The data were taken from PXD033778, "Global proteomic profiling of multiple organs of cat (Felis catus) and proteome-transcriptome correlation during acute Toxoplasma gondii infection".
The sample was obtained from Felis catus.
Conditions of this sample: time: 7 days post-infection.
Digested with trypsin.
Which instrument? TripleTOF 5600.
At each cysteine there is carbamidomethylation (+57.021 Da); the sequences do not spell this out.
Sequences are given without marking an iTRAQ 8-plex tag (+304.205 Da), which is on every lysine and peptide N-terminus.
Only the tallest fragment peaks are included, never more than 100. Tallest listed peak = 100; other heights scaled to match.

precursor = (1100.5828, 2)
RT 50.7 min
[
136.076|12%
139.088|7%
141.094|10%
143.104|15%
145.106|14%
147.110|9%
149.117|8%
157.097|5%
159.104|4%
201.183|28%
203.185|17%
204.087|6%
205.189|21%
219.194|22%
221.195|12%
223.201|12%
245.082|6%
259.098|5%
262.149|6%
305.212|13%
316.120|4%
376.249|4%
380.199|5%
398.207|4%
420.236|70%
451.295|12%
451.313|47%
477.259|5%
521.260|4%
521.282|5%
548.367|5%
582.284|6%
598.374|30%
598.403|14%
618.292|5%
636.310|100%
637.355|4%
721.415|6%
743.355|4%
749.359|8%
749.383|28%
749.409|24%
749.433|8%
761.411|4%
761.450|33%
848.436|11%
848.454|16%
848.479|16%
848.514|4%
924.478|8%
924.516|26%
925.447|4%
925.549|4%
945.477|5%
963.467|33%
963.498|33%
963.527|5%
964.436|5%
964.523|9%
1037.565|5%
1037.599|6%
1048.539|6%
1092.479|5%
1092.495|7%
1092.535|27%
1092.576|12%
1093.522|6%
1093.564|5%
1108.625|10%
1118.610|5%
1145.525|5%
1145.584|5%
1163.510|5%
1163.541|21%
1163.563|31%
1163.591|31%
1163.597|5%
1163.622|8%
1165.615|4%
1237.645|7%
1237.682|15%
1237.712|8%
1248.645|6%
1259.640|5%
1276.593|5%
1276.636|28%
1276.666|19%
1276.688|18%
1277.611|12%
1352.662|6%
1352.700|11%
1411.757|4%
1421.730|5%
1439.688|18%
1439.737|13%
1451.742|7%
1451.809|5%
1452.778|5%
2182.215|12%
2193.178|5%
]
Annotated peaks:
- 451.313: y1 +K
- 761.450: y3 +YF
- 924.516: y4 +Y
- 1037.599: y5 +I
- 1108.625: y6 +A
- 1237.682: y7 +E
- 1352.700: y8 +D
- 420.236: b1 +D
- 521.282: b2 +T
- 636.310: b3 +D
- 749.409: b4 +I
- 848.479: b5 +V
- 963.498: b6 +D
- 1092.535: b7 +E
- 1163.563: b8 +A
- 1276.666: b9 +I
- 1439.737: b10 +Y
- 618.292: b3-H2O
- 945.477: b6-H2O
- 1145.584: b8-H2O
- 1421.730: b10-H2O
- 136.076: immonium Y
- 305.212: whole tag
First choice: DTDIVDEAIYYFK, probability 99%
Theoretical neutral mass: 2199.1561 Da; Precursor mass error: -2.3 ppm; Share of listed intensity explained: 42%; Source protein: Actin-related protein 2/3 complex subunit 3 (ARPC3, A0ABI7WY44); Location: 38-50; Measured neutral mass: 2199.151 Da